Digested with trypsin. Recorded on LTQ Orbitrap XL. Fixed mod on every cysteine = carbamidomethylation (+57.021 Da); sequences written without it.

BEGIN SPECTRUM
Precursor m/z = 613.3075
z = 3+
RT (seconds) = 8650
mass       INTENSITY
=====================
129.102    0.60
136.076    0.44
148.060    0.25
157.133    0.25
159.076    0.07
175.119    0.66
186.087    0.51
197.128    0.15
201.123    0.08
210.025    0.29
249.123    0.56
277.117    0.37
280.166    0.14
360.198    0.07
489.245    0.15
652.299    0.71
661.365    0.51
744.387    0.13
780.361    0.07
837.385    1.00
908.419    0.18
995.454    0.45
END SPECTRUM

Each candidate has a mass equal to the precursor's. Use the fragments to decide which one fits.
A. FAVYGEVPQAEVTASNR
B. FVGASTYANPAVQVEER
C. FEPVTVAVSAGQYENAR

C

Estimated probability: 99%
Assigned peaks:
  136.076 Y immonium
  159.076 internal SA
  175.119 y1
  186.087 internal GQ
  197.128 internal PV
  201.123 internal VT
  249.123 a2
  277.117 b2
  360.198 y3
  489.245 y4
  652.299 y5
  744.387 b7
  780.361 y6
  837.385 y7
  908.419 y8
  995.454 y9